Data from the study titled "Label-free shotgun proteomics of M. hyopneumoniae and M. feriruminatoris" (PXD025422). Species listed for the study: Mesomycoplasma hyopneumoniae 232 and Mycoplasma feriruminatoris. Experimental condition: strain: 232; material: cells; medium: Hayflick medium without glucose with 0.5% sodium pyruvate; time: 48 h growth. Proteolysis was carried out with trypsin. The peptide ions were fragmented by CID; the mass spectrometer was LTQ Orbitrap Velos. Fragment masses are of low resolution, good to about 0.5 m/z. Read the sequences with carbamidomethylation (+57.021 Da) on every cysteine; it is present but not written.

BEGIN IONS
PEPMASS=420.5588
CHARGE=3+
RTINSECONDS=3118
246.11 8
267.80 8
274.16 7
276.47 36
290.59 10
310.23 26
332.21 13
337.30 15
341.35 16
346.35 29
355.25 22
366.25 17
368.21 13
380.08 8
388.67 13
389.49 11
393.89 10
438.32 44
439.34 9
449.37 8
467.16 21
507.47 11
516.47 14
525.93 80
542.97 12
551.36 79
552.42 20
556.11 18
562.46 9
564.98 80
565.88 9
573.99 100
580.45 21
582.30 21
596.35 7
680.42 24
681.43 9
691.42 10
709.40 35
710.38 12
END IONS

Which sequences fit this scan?
LDHLTELQYK - 0.99

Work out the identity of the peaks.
{"y9++": 573.99, "y4": 551.36, "y3": 438.32, "y4++": 276.47, "b6": 709.40, "b6-H2O++": 346.35, "y2": 310.23, "y5": 680.42, "b6++": 355.25, "b5": 580.45, "y4 13C": 552.42, "b3": 366.25, "y8++": 516.47, "b6 13C": 710.38, "b6-H2O": 691.42, "y3 13C": 439.34, "y5 13C": 681.43}